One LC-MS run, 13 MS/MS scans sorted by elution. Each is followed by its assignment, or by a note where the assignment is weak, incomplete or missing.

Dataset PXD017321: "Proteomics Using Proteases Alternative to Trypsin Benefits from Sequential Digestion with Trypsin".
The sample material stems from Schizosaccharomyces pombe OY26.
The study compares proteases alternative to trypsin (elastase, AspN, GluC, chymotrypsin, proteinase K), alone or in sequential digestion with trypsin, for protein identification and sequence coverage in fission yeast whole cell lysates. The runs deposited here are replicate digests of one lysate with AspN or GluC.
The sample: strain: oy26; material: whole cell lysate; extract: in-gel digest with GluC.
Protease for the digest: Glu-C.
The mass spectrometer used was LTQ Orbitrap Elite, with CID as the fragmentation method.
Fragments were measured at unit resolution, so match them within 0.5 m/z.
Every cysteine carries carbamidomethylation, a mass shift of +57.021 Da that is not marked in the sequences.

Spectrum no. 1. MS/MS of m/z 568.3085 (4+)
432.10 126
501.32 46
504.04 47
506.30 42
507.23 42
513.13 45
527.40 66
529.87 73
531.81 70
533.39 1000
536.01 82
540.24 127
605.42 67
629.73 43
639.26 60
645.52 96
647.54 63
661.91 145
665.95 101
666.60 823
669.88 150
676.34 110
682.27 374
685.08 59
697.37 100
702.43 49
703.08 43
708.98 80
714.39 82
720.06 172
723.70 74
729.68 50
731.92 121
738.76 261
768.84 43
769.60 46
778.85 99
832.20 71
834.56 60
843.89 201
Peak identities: y4 = 506.30; y11^2+ = 645.52; y12^2+ +W = 738.76; y14^2+ +PI = 843.89; y18^3+ = 720.06; b6 = 682.27
Putative IDs: {"LNKTKPIWTRNPSEVTKEE": 0.99}
Calculated monoisotopic mass: 2269.2066 Da
Precursor error: -0.8 ppm
Matched intensity: 21%
Taxon: Schizosaccharomyces pombe
Residues whose order the peaks leave open: N2-K5, T9-V15, T16-E19

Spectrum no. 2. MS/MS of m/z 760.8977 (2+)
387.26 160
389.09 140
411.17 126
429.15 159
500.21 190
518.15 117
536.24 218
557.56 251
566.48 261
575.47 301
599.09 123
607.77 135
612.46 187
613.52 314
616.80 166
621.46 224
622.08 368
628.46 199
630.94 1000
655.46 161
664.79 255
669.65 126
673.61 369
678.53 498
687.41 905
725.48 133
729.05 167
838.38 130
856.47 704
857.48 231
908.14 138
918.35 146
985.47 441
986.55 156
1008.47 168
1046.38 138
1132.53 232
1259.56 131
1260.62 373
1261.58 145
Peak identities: y3 +QIE = 389.09; y4 +M[+15.9949] = 536.24; b4 = 429.15; b6 +KA = 628.46; b8 +DL = 856.47; b9 +E = 985.47; b10 +M[+15.9949] = 1132.53; b11 +Q = 1260.62; b11^2+ = 630.94; b12^2+ +I = 687.41; y4-H2O = 518.15; b4-H2O = 411.17; b7-H2O = 725.48; b8-H2O = 838.38; b8 13C = 857.48; b9 13C = 986.55; b11 13C = 1261.58
Putative IDs: {"LTLTKADLEM[+15.9949]QIE": 0.99}
Calculated monoisotopic mass: 1519.7804 Da
Precursor error: +0.3 ppm
Matched intensity: 52%
Taxon: Homo sapiens
Residues whose order the peaks leave open: L1-T4, K5-A6, D7-L8

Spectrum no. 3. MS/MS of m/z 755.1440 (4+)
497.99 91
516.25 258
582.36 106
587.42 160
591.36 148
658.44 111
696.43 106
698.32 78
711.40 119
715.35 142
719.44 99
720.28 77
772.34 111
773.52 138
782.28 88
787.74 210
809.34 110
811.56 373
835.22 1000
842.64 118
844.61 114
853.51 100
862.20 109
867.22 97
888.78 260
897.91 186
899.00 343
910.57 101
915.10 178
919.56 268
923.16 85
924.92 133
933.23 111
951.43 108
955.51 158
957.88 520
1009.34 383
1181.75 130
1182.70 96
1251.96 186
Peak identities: y5 = 516.25; y6 +A = 587.42; y7 +A = 658.44; y8 +G = 715.35; y9 +G = 772.34; b9 = 910.57; b12 +ATV = 1181.75; b12^2+ = 591.36; b19^2+ = 862.20; b21^2+ +AA = 933.23; b30^2+ = 1251.96; y8-NH3 = 698.32; b12 13C = 1182.70
Putative IDs: {"LIAAGNEKLATVPTGGAASAAPAAAAGGAAPAAEE": 0.90}
Calculated monoisotopic mass: 3016.5465 Da
Precursor error: +0.1 ppm
Matched intensity: 24%
Taxon: Schizosaccharomyces pombe
Residues whose order the peaks leave open: L1-L9, A10-V12, P13-S19, P22-A26, P31-E35

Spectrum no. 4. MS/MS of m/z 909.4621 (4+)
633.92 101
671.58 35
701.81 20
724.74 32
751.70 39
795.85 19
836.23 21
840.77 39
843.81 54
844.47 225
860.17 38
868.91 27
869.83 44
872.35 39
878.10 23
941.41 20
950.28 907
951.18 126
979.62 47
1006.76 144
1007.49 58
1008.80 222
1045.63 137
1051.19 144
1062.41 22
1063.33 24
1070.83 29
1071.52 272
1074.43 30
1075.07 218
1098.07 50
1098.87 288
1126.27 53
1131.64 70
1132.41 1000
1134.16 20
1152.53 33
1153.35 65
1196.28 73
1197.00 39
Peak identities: y17^3+ = 633.92; y18^2+ +L = 1006.76; y19^2+ +E = 1071.52; y20^2+ +Y = 1152.53; y21^2+ +S = 1196.28; y28^3+ = 1051.19; b16^2+ = 868.91; y17^2+ or y25^3+ = 950.28
Putative IDs: {"LQTAAQSSSLEKSYELPDGQVITIGNERFRAPE": 0.90}
Calculated monoisotopic mass: 3633.8275 Da
Precursor error: -2.2 ppm
Matched intensity: 35%
Taxon: Schizosaccharomyces pombe
Residues whose order the peaks leave open: L1-A5, Q6-K12, P17-E33

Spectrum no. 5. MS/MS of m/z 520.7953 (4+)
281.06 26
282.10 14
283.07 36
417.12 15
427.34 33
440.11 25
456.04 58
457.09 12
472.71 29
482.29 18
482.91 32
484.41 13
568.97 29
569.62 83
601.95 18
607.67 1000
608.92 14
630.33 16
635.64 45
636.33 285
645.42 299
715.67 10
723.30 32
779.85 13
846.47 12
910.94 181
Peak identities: y5 = 636.33; b14^2+ = 723.30; b17^2+ +IM[+15.9949]D = 910.94; b17^3+ = 607.67; b18^3+ or y18-H2O^3+ = 645.42
Putative IDs: {"KVLIAAHGNSLRALIM[+15.9949]DLE": 0.90}
Calculated monoisotopic mass: 2079.1510 Da
Precursor error: +0.5 ppm
Matched intensity: 76%
Taxon: Schizosaccharomyces pombe
Residues whose order the peaks leave open: K1-L14, I15-D17, L18-E19

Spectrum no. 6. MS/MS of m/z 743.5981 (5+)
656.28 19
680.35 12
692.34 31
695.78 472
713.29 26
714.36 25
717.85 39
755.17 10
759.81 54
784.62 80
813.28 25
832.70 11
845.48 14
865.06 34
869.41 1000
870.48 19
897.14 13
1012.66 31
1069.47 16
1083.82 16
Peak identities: y6 = 695.78; y20^3+ = 713.29; y28^3+ = 1012.66; b21^3+ = 717.85
Putative IDs: {"[+42.0106]-AQPQNVPTFKLVLVGDGGTGKTTFVKRHLTGEFE": 0.60, "something else": 0.40}

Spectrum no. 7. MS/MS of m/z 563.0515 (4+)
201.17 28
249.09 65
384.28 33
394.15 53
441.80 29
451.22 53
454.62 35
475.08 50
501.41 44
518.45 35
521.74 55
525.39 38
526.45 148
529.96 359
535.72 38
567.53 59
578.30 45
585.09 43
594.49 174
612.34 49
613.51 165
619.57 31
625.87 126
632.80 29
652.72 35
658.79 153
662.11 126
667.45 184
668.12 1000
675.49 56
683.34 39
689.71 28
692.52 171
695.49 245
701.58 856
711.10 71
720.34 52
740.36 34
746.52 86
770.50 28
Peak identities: y2 +TE = 249.09; b6 = 612.34; b7 +K = 740.36; b14^2+ = 692.52; b19^3+ = 613.51; b20^3+ +Y = 668.12; b21^3+ +T = 701.58; y3-H2O = 394.15; y4-H2O = 451.22; y15-H2O^2+ = 746.52; y19-H2O^3+ = 625.87; a2 = 201.17; b18^3+ or b6-H2O = 594.49
Putative IDs: {"DIKAAIKAASEGPMKGVLGYTE": 0.90}
Calculated monoisotopic mass: 2248.1773 Da
Precursor error: -0.2 ppm
Matched intensity: 58%
Residues whose order the peaks leave open: D1-I6, A8-M14, K15-G19

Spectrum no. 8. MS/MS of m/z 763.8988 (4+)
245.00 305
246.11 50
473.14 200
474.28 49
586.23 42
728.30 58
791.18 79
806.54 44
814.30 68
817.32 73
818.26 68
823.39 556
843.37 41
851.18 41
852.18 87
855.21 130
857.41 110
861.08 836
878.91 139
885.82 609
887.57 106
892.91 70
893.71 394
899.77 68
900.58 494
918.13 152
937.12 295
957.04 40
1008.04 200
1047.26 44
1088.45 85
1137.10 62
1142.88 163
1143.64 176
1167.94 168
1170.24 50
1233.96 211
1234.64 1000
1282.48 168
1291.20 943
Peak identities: y2 +PE = 245.00; y4 +PM = 473.14; y25^3+ = 893.71; b22^2+ = 1088.45; b24^2+ +YE = 1234.64; b24^3+ = 823.39; b25^3+ +I = 861.08; b27^3+ +PM = 937.12; y4 13C = 474.28
Putative IDs: {"VFGAGTAALVSPVKAINYKGTEYEIPMPE": 0.90}
Calculated monoisotopic mass: 3051.5627 Da
Precursor error: +1.1 ppm
Matched intensity: 44%
Taxon: Schizosaccharomyces pombe
Residues whose order the peaks leave open: V1-A4, G5-E22, Y23-E24, P26-M27, P28-E29

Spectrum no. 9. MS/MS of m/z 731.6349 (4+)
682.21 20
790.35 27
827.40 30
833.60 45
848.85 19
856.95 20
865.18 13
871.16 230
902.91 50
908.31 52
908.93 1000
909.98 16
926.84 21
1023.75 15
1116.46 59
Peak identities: y19^2+ = 1116.46; y23^3+ = 908.93; b7 = 790.35; y22^3+ or b23-H2O^3+ = 871.16
Putative IDs: {"SIIIEHPTYSAFQQIIDRTKSLSFE": 0.90}
Calculated monoisotopic mass: 2922.5127 Da
Precursor error: -0.8 ppm
Matched intensity: 81%
Taxon: Schizosaccharomyces pombe
Residues whose order the peaks leave open: S1-I2, I3-H6, T8-E25

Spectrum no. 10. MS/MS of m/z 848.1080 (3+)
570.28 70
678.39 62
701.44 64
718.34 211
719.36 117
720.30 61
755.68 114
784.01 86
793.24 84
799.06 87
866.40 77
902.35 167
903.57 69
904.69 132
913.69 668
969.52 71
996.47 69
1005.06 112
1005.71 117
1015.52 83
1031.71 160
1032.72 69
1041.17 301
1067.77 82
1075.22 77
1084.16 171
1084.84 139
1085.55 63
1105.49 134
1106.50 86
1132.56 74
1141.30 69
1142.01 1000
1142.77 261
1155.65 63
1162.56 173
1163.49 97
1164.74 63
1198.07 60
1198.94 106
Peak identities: y7 = 718.34; y11 = 1105.49; y12 +G = 1162.56; b6 = 678.39; b9 +YLL = 1067.77; b19^2+ = 1005.06; b21^2+ +AS = 1084.16; y9-H2O = 902.35; b20-H2O^2+ = 1031.71; b21-H2O^2+ = 1075.22; b22-H2O^2+ = 1132.56; y22^2+ or b22^2+ = 1142.01; y11 13C = 1106.50; y12 13C = 1163.49
Putative IDs: {"MKYLAAYLLLTVGGKDSPSASDIE": 0.90}
Calculated monoisotopic mass: 2541.3036 Da
Precursor error: -0.6 ppm
Matched intensity: 45%
Taxon: Schizosaccharomyces pombe
Residues whose order the peaks leave open: M1-A6, Y7-L9, L10-V12, G14-S17, P18-S19, A20-S21, D22-E24

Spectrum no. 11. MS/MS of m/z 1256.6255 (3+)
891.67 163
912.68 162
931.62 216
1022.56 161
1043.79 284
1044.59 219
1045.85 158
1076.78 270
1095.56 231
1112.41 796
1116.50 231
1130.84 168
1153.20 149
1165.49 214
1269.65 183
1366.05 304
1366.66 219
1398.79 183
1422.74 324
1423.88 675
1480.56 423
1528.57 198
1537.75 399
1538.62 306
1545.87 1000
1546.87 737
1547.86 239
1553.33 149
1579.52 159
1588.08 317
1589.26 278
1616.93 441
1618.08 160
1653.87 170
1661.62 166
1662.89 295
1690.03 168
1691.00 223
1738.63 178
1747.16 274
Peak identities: y14 = 1545.87; y15 +A = 1616.93; y32^2+ = 1747.16; b9 = 1043.79; b10 +S = 1130.84; b19^2+ = 1076.78; b20^2+ +A = 1112.41; b25^2+ = 1366.05; b26^2+ +I = 1422.74; b28^2+ +ND = 1537.75; b29^2+ +T = 1588.08; b30^2+ +F = 1661.62; b8-H2O = 912.68; b28-H2O^2+ = 1528.57; y31^2+ or b31^2+ = 1690.03; b9 13C = 1044.59; y14 13C = 1546.87; y15 13C = 1618.08
Putative IDs: {"KFNPSEKVISNASCTTNCLAPLAKVINDTFGIEE": 0.90}
Calculated monoisotopic mass: 3766.8546 Da
Precursor error: +0.0 ppm
Matched intensity: 55%
Residues whose order the peaks leave open: K1-F2, N3-I9, N11-L19, P21-V25, N27-D28, G31-E34

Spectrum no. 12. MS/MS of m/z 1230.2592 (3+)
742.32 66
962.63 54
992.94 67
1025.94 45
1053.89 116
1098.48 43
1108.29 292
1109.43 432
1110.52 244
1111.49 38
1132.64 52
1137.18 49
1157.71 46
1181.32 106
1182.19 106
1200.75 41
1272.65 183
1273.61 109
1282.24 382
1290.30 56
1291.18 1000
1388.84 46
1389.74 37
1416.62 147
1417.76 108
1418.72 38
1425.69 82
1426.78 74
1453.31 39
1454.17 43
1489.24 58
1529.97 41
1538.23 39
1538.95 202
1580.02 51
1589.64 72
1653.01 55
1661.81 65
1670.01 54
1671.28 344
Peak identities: y10 = 1109.43; y11 +Y = 1272.65; y13 +GS = 1416.62; y21^2+ = 1132.64; b8 = 742.32; b12 = 1098.48; b15 +DLV = 1425.69; b23^2+ = 1137.18; b28^2+ = 1388.84; b29^2+ +E = 1453.31; b31^2+ +AV = 1538.23; y10 13C = 1110.52; y11 13C = 1273.61; b15 13C = 1426.78
Putative IDs: {"VSDVGNAVLDGADLVMLSGETTKGSYPVEAVTYMAE": 0.90}
Calculated monoisotopic mass: 3687.7536 Da
Precursor error: +0.6 ppm
Matched intensity: 31%
Taxon: Schizosaccharomyces pombe
Residues whose order the peaks leave open: V1-V8, L9-A12, D13-V15, M16-K23, G24-S25, P27-V28, A30-V31, T32-E36

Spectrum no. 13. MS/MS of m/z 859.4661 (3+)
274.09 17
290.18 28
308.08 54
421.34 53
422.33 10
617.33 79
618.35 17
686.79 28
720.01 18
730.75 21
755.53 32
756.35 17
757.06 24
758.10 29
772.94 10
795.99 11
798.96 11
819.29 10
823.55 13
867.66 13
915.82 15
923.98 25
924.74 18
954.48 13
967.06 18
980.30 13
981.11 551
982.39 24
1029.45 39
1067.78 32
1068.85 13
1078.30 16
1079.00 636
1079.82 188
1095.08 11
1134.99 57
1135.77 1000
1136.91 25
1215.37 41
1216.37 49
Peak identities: y2 +CE = 308.08; y3 +L = 421.34; y5 +PV = 617.33; y6 +I = 730.75; b18^2+ = 923.98; b20^2+ +IP = 1029.45; b20^3+ = 686.79; b21^2+ +V = 1079.00; b23^2+ +LC = 1215.37; y2-H2O = 290.18; y3 13C = 422.33; y5 13C = 618.35
Putative IDs: {"KGLVILAGDISPMDVISHIPVLCE": 0.90}
Calculated monoisotopic mass: 2575.3754 Da
Precursor error: +0.4 ppm
Matched intensity: 31%
Taxon: Schizosaccharomyces pombe
Residues whose order the peaks leave open: K1-H18